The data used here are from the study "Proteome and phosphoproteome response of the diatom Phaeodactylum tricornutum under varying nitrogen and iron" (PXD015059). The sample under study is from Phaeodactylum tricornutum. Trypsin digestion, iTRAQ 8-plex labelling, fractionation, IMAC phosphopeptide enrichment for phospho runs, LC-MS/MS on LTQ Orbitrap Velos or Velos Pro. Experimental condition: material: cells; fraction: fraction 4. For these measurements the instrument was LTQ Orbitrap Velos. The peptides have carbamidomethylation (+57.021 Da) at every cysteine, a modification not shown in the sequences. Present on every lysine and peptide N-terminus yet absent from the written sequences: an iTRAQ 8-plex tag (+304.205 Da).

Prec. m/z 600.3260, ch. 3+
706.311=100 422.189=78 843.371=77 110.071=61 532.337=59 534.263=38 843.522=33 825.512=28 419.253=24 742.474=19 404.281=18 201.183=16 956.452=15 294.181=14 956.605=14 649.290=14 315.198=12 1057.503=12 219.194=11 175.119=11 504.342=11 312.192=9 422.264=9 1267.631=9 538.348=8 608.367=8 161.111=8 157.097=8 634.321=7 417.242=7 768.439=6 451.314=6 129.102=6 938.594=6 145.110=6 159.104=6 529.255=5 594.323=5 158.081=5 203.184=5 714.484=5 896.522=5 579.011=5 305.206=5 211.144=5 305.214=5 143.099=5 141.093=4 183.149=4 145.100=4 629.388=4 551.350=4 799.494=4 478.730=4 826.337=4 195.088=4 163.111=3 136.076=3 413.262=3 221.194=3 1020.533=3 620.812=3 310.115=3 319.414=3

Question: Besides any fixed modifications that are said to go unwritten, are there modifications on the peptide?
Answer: No modifications to list.

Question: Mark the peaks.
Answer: 175.119 [y1], 534.263 [y5], 649.290 [y6], 706.311 [y7], 843.371 [y8], 422.189 [y8^2+], 956.452 [y9], 478.730 [y9^2+], 1057.503 [y10], 529.255 [y10^2+], 1267.631 [y12], 634.321 [y12^2+], 419.253 [b1], 532.337 [b2], 629.388 [b3], 742.474 [b4], 843.522 [b5], 956.605 [b6], 826.337 [y8-NH3], 825.512 [b5-H2O], 938.594 [b6-H2O], 504.342 [a2], 714.484 [a4], 594.323 [prec-H2O^3+], 183.149 [int LP-CO], 195.088 [int HG], 211.144 [int LP], 294.181 [int PLT-H2O], 310.115 [int HGD], 312.192 [int PLT], 110.071 [immonium H], 305.214 [whole tag]

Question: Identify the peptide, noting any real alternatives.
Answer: NLPLTIHGDGSNTR (prob. 0.99)